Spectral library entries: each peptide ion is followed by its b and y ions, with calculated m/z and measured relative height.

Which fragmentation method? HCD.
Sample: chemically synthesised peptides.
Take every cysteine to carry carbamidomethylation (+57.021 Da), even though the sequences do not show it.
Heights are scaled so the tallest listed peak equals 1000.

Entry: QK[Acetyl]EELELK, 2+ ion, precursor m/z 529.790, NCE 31
147.113: 770 y1 | 260.197: 1000 y2 |
299.171: 180 b2 | 389.239: 360 y3 |
428.214: 40 b3 | 465.761: 70 y7++ |
502.324: 390 y4 | 557.257: 60 b4 |
631.366: 480 y5 | 670.341: 60 b5 |
760.409: 980 y6 | 799.383: 90 b6 |
912.467: 50 b7 | 930.514: 130 y7

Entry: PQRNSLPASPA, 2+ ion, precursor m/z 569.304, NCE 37
187.108: 1000 y2 | 226.119: 40 b2 |
274.140: 170 y3 | 348.693: 20 b6++ |
382.220: 30 b3 | 397.219: 20 b7++ |
442.230: 40 y5 | 496.263: 20 b4 |
583.295: 50 b5 | 696.379: 100 b6 |
864.469: 40 b8 | 951.501: 40 b9

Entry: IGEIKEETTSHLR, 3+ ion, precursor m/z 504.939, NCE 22
171.113: 110 b2 | 213.135: 30 y3++ |
256.651: 40 y4++ | 288.203: 30 y2 |
300.155: 90 b3 | 307.174: 60 y5++ |
357.698: 90 y6++ | 400.213: 20 b7++ |
413.239: 30 b4 | 422.220: 40 y7++ |
425.262: 80 y3 | 450.737: 40 b8++ |
486.741: 40 y8++ | 501.261: 10 b9++ |
512.294: 140 y4 | 550.788: 150 y9++ |
607.330: 200 y10++ | 613.342: 80 y5 |
669.849: 20 b12++ | 670.377: 20 b6 |
671.852: 220 y11++ | 700.362: 1000 y12++ |
714.389: 30 y6 | 799.420: 40 b7 |
900.467: 20 b8 | 972.474: 10 y8 |
1001.515: 10 b9

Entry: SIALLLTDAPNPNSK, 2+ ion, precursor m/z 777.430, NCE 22
147.113: 40 y1 | 201.123: 110 b2 |
234.145: 100 y2 | 272.160: 390 b3 |
348.188: 30 y3 | 385.245: 540 b4 |
445.241: 390 y4 | 498.329: 610 b5 |
528.770: 10 y10++ | 559.283: 40 y5 |
585.312: 40 y11++ | 611.413: 350 b6 |
641.854: 90 y12++ | 656.336: 910 y6 |
677.372: 100 y13++ | 712.460: 160 b7 |
727.373: 440 y7 | 827.487: 140 b8 |
842.400: 580 y8 | 898.524: 280 b9 |
943.448: 1000 y9 | 1056.532: 780 y10 |
1109.620: 80 b11 | 1169.616: 330 y11 |
1282.700: 50 y12 | 1320.716: 30 b13 |
1353.737: 50 y13 | 1407.748: 20 b14

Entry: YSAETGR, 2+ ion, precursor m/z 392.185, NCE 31
175.119: 130 y1 | 232.140: 70 y2 |
251.103: 120 b2 | 333.188: 280 y3 |
462.231: 230 y4 | 533.268: 820 y5 |
620.300: 1000 y6

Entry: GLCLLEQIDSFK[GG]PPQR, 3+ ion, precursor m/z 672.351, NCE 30
171.113: 70 b2 | 175.119: 50 y1 |
249.145: 100 y4++ | 331.143: 250 b3 |
370.214: 50 y5++ | 400.230: 60 y3 |
443.748: 30 y6++ | 444.228: 70 b4 |
487.264: 30 y7++ | 497.283: 1000 y4 |
544.778: 10 y8++ | 557.312: 40 b5 |
601.320: 20 y9++ | 686.354: 20 b6 |
729.870: 50 y11++ | 739.421: 150 y5 |
786.412: 100 y12++ | 814.413: 30 b7 |
842.954: 60 y13++ | 886.489: 70 y6 |
922.970: 30 y14++ | 927.497: 20 b8 |
973.521: 110 y7 | 1088.548: 200 y8 |
1201.632: 70 y9 | 1329.691: 20 y10 |
1458.734: 20 y11

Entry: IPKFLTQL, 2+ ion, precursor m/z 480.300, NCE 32
132.102: 380 y1 | 211.144: 80 b2 |
260.160: 130 y2 | 339.239: 130 b3 |
423.758: 340 y7++ | 474.292: 70 y4 |
486.307: 410 b4 | 599.392: 90 b5 |
700.439: 160 b6 | 749.456: 350 y6 |
828.498: 310 b7 | 846.508: 1000 y7

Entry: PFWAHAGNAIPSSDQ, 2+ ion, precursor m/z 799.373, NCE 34
147.076: 760 y1 | 245.128: 110 b2 |
262.103: 210 y2 | 349.135: 140 y3 |
431.208: 100 b3 | 436.167: 110 y4 |
441.206: 40 b8++ | 476.725: 50 b9++ |
502.245: 140 b4 | 533.220: 1000 y5 |
639.304: 150 b5 | 646.304: 30 y6 |
710.341: 170 b6 | 767.362: 50 b7 |
881.405: 120 b8 | 952.442: 370 b9 |
1065.526: 150 b10

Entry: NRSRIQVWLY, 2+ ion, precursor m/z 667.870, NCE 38
182.081: 548 y1 | 271.151: 143 b2 |
295.165: 428 y2 | 314.188: 167 b5++ |
378.217: 452 b6++ | 427.751: 333 b7++ |
520.791: 1000 b8++ | 577.333: 310 b9++ |
627.369: 95 b5 | 755.427: 95 b6 |
821.456: 71 y6 | 854.495: 119 b7 |
1040.575: 119 b8 | 1064.589: 310 y8